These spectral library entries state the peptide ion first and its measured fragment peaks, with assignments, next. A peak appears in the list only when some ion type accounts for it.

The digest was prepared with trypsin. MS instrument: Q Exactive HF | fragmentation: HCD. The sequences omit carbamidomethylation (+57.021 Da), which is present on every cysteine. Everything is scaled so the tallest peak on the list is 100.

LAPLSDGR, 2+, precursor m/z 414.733
112.087 1 immonium R-NH3
141.102 4 internal AP-CO
157.133 35 a2
158.092 4 y1-NH3
169.097 2 internal AP
173.128 2 internal LS-CO
175.119 10 y1
183.114 1 internal LS-H2O
183.149 68 internal PL-CO
185.128 13 b2
201.123 2 internal LS
211.144 20 internal PL
215.114 2 y2-NH3
232.140 61 y2
282.181 2 b3
298.176 2 internal PLS
313.667 6 y6-H2O(2+)
322.671 95 y6(2+)
347.166 5 y3
358.190 2 y7(2+)
417.172 2 y4-NH3
434.199 100 y4
529.272 3 y5-H2O
547.283 71 y5
626.326 2 y6-H2O
627.309 3 y6-NH3
644.336 65 y6
715.375 5 y7
Conf.: 99%

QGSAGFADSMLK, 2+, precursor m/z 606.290
101.071 21 a1
104.053 13 immonium M
120.081 39 immonium F
129.066 10 internal AG
129.102 62 y1-H2O
130.086 43 y1-NH3
131.082 19 internal SA-CO
141.066 12 internal SA-H2O
147.113 65 y1
158.093 11 a2
159.077 9 internal SA
168.077 26 b2-H2O
169.061 29 b2-NH3
177.103 18 internal GF-CO
186.087 29 b2
205.097 5 internal GF
242.186 10 y2-H2O
255.109 20 b3-H2O
256.093 35 b3-NH3
260.197 43 y2
273.120 13 b3
274.104 10 internal ADS
276.135 7 internal AGF
326.147 10 b4-H2O
327.130 34 b4-NH3
383.168 9 b5-H2O
384.151 60 b5-NH3
391.238 15 y3
405.145 9 internal ADSM
478.269 49 y4
530.236 11 b6-H2O
531.221 15 b6-NH3
575.289 5 y5-H2O
593.297 38 y5
597.285 57 prec-H2O(2+)
601.275 8 b7-H2O
664.333 85 y6
716.300 23 b8-H2O
803.333 28 b9-H2O
811.403 46 y7
868.425 100 y8
934.370 30 b10-H2O
939.461 26 y9
1026.492 26 y10
1047.462 10 b11-H2O
1083.510 18 y11
Conf.: 99%

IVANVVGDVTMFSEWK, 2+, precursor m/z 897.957
120.080 11 immonium F
129.102 12 y1-H2O
130.086 6 y1-NH3
143.117 3 internal VA-CO
147.112 11 y1
158.092 3 internal AN-CO
159.091 14 immonium W
171.112 5 internal VA
183.112 5 internal VT-H2O
185.164 82 a2
186.086 41 internal AN
186.123 16 internal NV-CO
201.122 3 internal VT
213.159 70 b2
214.118 12 internal NV
272.123 3 internal VGD
284.195 18 b3
285.154 64 internal VAN
313.185 5 internal NVV
316.164 3 y2-NH3
333.190 26 y2
370.243 6 a4
371.190 3 internal VVGD
373.169 4 internal GDVT
381.211 11 b4-NH3
384.222 40 internal VANV
398.238 41 b4
444.220 7 y3-H2O
462.232 6 y3
469.311 14 a5
480.279 14 b5-NH3
497.305 31 b5
549.264 28 y4
579.347 4 b6-NH3
596.372 3 b6
696.331 25 y5
827.369 20 y6
928.419 27 y7
1027.486 20 y8
1142.512 14 y9
1181.523 4 y10-H2O
1199.534 100 y10
1280.590 4 y11-H2O
1298.602 81 y11
1397.671 12 y12
1511.707 8 y13
1512.716 8 y13+i
1582.752 14 y14
Conf.: 99%